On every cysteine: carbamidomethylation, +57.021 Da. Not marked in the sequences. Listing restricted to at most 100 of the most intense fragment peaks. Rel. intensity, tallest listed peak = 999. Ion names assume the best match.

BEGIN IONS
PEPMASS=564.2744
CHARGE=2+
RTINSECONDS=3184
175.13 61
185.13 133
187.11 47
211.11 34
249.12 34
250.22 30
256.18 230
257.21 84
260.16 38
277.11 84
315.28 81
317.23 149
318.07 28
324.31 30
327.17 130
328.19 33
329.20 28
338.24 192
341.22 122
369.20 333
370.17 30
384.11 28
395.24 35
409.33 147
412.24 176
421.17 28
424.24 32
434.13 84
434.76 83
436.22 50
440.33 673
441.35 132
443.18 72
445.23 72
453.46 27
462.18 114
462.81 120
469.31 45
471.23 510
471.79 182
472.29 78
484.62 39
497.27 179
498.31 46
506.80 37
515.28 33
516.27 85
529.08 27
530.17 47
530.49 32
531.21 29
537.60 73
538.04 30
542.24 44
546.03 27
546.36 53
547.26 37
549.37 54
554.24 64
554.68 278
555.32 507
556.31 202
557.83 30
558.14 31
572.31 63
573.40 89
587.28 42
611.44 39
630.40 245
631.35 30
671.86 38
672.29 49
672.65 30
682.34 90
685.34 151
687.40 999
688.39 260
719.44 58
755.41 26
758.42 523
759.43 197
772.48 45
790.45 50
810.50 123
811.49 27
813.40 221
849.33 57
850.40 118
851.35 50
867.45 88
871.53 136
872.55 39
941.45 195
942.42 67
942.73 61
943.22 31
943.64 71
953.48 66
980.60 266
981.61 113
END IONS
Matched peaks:
  175.13 y1
  187.11 b2
  315.28 b3
  338.24 y2
  409.33 y3
  443.18 b4
  471.23 y7++
  554.24 b5-H2O
  555.32 precursor-H2O++
  556.31 y4
  572.31 b5
  685.34 y5
  719.44 b6
  772.48 b7-H2O
  790.45 b7
  813.40 y6
  941.45 y7
  942.42 y7 isotope
  953.48 b8
Interpretation: SVQQEFAYR
Probability correct: 99%
Precursor mass error: -5.7 ppm
Bond coverage: 7 of 8
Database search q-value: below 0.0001

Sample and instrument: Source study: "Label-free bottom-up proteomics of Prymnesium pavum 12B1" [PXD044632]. The sample was taken from Prymnesium parvum. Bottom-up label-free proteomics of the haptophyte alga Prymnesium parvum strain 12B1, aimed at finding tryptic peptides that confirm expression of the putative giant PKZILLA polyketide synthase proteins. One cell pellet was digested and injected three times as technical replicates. Recorded for this sample: strain: 12B1; material: lyophilized cell pellet; extract: tryptic peptides (urea/SDS lysate). Protein cleavage by trypsin. Instrument and fragmentation method: Orbitrap Fusion, CID. The fragment scans are low resolution (about ±0.5 m/z).